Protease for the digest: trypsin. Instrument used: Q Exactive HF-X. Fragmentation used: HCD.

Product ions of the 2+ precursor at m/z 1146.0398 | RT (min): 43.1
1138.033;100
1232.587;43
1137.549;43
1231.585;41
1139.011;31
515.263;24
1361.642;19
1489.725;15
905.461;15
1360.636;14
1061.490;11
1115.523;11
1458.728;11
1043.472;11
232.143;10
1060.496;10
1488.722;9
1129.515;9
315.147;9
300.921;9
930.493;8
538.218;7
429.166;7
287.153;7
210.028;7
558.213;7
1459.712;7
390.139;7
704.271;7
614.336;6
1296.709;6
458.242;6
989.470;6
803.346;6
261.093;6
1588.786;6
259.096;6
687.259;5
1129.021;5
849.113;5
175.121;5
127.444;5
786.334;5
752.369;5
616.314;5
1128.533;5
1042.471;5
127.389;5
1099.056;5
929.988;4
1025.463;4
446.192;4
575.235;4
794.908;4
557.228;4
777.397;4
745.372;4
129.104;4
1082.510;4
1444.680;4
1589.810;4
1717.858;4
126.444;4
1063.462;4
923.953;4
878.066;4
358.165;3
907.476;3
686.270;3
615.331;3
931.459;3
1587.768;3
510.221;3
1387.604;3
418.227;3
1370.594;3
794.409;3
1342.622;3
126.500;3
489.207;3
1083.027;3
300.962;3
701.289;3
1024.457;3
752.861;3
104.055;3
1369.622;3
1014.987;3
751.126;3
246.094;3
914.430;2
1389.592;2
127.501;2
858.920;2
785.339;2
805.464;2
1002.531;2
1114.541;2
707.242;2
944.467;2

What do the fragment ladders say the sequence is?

The precursor sits at m/z 1146.0398 with charge 2+, so the neutral mass is 2290.065 Da.

y ladder as read from the C-terminus, with water plus a proton (19.018) as the base:
y1 175.121: +156.103 = R
y2 232.143: +57.022 = G
y4 458.242: +226.099 = a mass that would fit E + P
y5 515.263: +57.021 = G
y6 614.336: +99.073 = V
y7 777.397: +163.061 = Y
y8 905.461: +128.064 = Q
y? 1231.585: +326.124 = perhaps Y + Y
y? 1360.636: +129.051 = E
y? 1488.722: +128.086 = K
Whole peptide (MH+) minus the last y ion: 802.35 = an unread stretch

b series (read from the N-terminus; start 1.007, a proton):
b2 315.147: +314.140 = a mass that would fit Q + W
b3 446.192: +131.045 = M
b4 575.235: +129.043 = E
b5 704.271: +129.036 = E
b6 803.346: +99.075 = V
b7 931.459: +128.113 = K
b8 1060.496: +129.037 = E

That gives [gap 314.140]MEEVKE[gap 326.124]QYVG[gap 226.099]GR; these steps do not settle the rest.

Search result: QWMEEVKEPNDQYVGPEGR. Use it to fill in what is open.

QW weighs 314.138, for the gap of 314.140.
PND weighs 326.123, for the gap of 326.124.
PE weighs 226.095, for the gap of 226.099.
Its calculated mass is 2290.032 Da, and the precursor gives 2290.065.

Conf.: 0.99
Matched peaks: 175.121 (y1), 232.143 (y2), 458.242 (y4), 515.263 (y5), 614.336 (y6), 777.397 (y7), 905.461 (y8), 1231.585 (y11), 1360.636 (y12), 1488.722 (y13), 1587.768 (y14), 794.409 (y14^2), 858.920 (y15^2), 315.147 (b2), 446.192 (b3), 575.235 (b4), 704.271 (b5), 803.346 (b6), 931.459 (b7), 1060.496 (b8), 1342.622 (y12-H2O), 914.430 (y16-H2O^2), 429.166 (b3-NH3), 557.228 (b4-H2O), 558.213 (b4-NH3), 686.270 (b5-H2O), 687.259 (b5-NH3), 785.339 (b6-H2O), 786.334 (b6-NH3), 1042.471 (b8-H2O), 1043.472 (b8-NH3), 287.153 (a2), 358.165 (EEV internal), 390.139 (MEE internal), 489.207 (MEEV internal), 104.055 (imm M), 794.908 (y14^2 13C), 1232.587 (y11 13C), 1361.642 (y12 13C), 1489.725 (y13 13C)